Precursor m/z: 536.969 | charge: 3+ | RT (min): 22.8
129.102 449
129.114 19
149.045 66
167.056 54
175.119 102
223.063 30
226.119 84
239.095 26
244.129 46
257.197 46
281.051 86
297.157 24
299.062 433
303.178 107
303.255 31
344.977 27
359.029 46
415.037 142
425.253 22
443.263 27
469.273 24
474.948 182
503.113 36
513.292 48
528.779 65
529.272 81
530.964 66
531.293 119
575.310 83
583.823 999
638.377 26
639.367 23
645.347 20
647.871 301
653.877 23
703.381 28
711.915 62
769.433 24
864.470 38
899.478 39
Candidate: ADKKPARGQKPEQR
Reliability: firm, 99%
PTMs: none; Molecular formula: C67H117N25O21; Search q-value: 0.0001; Species: Homo sapiens; Measured neutral mass: 1607.885 Da; Residues whose order the peaks leave open: P5-K10, P11-E12
Peak identities:
129.102 449 unassigned
129.114 19 immonium R
149.045 66 unassigned
167.056 54 unassigned
175.119 102 y1
223.063 30 unassigned
226.119 84 unassigned
239.095 26 unassigned
244.129 46 internal DK
257.197 46 internal KK
281.051 86 unassigned
297.157 24 b3-18
299.062 433 unassigned
303.178 107 y2
303.255 31 unassigned
344.977 27 unassigned
359.029 46 unassigned
415.037 142 unassigned
425.253 22 b4-18
443.263 27 b4
469.273 24 unassigned
474.948 182 y12^3
503.113 36 unassigned
513.292 48 y13^3
528.779 65 unassigned
529.272 81 y4
530.964 66 parent-18^3
531.293 119 parent-17^3
575.310 83 y10-17^2
583.823 999 y10^2
638.377 26 internal PARGQK
639.367 23 y5-18
645.347 20 b12-17^2
647.871 301 y11^2
653.877 23 unassigned
703.381 28 unassigned
711.915 62 y12^2
769.433 24 y13^2
864.470 38 unassigned
899.478 39 unassigned

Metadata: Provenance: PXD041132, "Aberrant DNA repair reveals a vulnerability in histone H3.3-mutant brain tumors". The sample was obtained from Homo sapiens. Recorded for this sample: strain: U2OS; material: cells (histone gel bands from total extract). For digestion, trypsin was used. Spectra from Q Exactive HF, fragmentation method HCD.